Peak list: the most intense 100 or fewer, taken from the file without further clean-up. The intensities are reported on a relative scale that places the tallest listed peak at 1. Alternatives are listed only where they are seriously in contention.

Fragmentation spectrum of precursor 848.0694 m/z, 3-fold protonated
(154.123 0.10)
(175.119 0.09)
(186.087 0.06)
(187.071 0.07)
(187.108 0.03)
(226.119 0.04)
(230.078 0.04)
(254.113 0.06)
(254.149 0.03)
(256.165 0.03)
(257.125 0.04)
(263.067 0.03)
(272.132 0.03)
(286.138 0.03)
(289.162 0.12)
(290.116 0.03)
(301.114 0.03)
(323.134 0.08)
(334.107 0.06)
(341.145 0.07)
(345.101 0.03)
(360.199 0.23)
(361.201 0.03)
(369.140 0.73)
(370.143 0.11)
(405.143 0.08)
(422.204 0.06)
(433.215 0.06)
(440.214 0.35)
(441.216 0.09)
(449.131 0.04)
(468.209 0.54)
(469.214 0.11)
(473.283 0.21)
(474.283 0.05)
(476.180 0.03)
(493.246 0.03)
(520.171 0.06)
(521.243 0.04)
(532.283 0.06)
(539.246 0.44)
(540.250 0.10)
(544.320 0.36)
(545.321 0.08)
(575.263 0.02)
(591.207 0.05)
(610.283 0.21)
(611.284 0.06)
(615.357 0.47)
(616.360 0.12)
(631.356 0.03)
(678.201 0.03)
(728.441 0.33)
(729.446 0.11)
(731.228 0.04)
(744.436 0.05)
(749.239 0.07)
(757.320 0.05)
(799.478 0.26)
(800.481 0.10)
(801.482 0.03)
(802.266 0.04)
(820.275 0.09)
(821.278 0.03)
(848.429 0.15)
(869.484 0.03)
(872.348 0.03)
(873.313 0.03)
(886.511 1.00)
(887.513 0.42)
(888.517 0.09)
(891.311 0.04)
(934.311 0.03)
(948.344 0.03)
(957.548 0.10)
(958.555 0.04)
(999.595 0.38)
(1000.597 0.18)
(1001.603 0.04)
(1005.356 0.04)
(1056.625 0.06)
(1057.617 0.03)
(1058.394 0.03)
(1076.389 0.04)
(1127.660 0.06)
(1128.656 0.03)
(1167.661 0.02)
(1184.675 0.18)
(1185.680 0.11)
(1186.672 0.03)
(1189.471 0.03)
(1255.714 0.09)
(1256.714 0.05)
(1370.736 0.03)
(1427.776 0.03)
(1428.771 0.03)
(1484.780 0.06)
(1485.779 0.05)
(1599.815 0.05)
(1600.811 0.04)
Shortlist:
  (-17.03)-QAADVAAM(+15.99)DADGGDAGQISALAALANR (very strong, 99%)
Modified residues: cyclisation to pyroglutamate on the N-terminus and oxidation on M8
Elemental formula: C103H168N32O41S
Mass error: +3.9 ppm
Bond coverage: 23 of 26
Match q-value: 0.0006
Neutral mass: 2541.186 Da
Ions assigned: 175.119 y1, 289.162 y2, 360.199 y3, 473.283 y4, 544.320 y5, 615.357 y6, 728.441 y7, 799.478 y8, 886.511 y9, 999.595 y10, 1127.660 y11, 1184.675 y12, 1255.714 y13, 1370.736 y14, 1484.780 y16, 1599.815 y17, 254.113 b3, 369.140 b4, 468.209 b5, 539.246 b6, 610.283 b7, 757.320 b8, 872.348 b9, 272.132 y2-NH3, 869.484 y9-NH3, 226.119 a3, 341.145 a4, 440.214 a5, 186.087 int. GQ, 187.071 int. AD, 230.078 int. DGG, 256.165 int. ALA, 257.125 int. AGQ, 286.138 int. ADV, 290.116 int. AAM(+15.99), 301.114 int. ADGG, 334.107 int. AM(+15.99)D, 345.101 int. DGGD, 405.143 int. AAM(+15.99)D, 449.131 int. M(+15.99)DAD, 361.201 y3 iso1, 370.143 b4 iso1, 441.216 a5 iso1, 469.214 b5 iso1, 474.283 y4 iso1, 540.250 b6 iso1, 545.321 y5 iso1, 611.284 b7 iso1, 616.360 y6 iso1, 729.446 y7 iso1, 800.481 y8 iso1, 801.482 y8 iso2, 887.513 y9 iso1, 888.517 y9 iso2, 1000.597 y10 iso1, 1001.603 y10 iso2, 1128.656 y11 iso1, 1185.680 y12 iso1, 1256.714 y13 iso1, 1485.779 y16 iso1, 1600.811 y17 iso1

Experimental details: Material from Chlamydomonas reinhardtii was analysed. Conditions of this sample: material: cells; extract: N-terminal peptides enriched by strong cation exchange; mix: wild type (light label) and metacaspase mutant (heavy label). The protease used was trypsin. Fragmentation by HCD; spectra measured on Q Exactive HF.